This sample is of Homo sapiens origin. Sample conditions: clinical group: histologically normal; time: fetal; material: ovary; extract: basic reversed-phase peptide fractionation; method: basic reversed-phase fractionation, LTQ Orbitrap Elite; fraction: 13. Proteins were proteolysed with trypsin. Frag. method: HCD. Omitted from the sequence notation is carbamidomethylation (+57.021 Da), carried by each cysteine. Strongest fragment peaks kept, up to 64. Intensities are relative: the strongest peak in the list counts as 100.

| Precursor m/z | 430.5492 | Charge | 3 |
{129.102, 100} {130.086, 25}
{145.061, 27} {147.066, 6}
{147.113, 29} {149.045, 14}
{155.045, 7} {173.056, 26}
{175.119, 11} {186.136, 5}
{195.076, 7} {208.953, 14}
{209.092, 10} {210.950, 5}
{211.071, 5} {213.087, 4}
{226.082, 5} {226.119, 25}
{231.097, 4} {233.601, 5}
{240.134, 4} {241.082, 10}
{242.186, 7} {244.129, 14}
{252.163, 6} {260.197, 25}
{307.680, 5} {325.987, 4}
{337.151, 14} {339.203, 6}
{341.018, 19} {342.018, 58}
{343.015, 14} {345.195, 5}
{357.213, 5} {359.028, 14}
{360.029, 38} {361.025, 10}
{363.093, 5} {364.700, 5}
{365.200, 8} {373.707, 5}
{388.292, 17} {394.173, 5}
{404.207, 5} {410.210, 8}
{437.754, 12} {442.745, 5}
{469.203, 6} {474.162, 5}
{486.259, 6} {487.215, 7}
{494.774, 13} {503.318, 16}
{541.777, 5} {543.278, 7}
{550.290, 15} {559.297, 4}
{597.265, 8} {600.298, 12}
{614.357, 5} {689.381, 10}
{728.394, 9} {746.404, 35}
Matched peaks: [(129.102, "y(1)-H2O"), (130.086, "y(1)-NH3"), (145.061, "a(1)"), (147.113, "y(1)"), (173.056, "b(1)"), (186.136, "y(3)-NH3^2+"), (242.186, "y(2)-H2O"), (252.163, "y(4)^2+"), (260.197, "y(2)"), (307.680, "y(5)-H2O^2+"), (345.195, "y(6)^2+"), (357.213, "internal DKL"), (364.700, "y(7)-H2O^2+"), (373.707, "y(7)^2+"), (388.292, "y(3)"), (437.754, "y(8)^2+"), (486.259, "y(9)-NH3^2+"), (494.774, "y(9)^2+"), (503.318, "y(4)"), (550.290, "y(10)-H2O^2+"), (559.297, "y(10)^2+"), (614.357, "y(5)-H2O"), (689.381, "y(6)"), (728.394, "y(7)-H2O"), (746.404, "y(7)")]
Peptide: (+43.01)-EENKGGEDKLK [0.99]
Calculated monoisotopic mass: 1288.6259 Da
Intensity explained: 50%
Bonds covered: 9 of 10
Protein: 14-3-3 protein epsilon (YWHAE, P62258)
Residues: 70-80
Species: Homo sapiens